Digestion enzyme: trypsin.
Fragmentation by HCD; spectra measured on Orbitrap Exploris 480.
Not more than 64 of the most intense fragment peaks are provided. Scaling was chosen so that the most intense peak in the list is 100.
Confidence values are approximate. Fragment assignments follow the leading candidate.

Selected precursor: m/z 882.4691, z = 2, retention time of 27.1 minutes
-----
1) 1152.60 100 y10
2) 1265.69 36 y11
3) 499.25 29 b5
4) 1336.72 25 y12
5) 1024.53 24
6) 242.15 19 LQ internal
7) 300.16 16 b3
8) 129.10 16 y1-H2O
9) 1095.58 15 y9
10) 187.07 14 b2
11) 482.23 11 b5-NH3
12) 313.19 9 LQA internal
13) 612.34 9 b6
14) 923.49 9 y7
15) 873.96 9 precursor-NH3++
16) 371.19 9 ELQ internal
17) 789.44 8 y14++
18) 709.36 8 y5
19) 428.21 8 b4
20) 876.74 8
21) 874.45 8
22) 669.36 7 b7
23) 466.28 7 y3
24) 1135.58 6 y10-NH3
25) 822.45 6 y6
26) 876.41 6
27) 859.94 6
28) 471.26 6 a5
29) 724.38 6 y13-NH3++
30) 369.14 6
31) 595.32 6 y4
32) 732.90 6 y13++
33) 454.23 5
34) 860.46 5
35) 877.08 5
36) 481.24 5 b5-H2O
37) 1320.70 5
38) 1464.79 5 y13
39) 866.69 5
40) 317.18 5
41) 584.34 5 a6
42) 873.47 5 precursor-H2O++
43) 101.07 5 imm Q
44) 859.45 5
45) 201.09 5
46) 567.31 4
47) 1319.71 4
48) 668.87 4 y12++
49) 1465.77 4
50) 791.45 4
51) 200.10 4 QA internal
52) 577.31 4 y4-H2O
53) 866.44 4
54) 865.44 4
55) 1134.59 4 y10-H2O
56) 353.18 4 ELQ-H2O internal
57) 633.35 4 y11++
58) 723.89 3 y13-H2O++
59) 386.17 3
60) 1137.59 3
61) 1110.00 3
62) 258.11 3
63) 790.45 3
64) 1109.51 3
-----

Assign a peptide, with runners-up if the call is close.
GELQAIGATTLNEYRK
Reliability: very high, 99%

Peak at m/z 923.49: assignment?
m/z 923.49 corresponds to y7, i.e. the last 7 residues (TLNEYRK), charge 1+.

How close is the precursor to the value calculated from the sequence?
m/z (calc) = 882.4680; error = +1.3 ppm.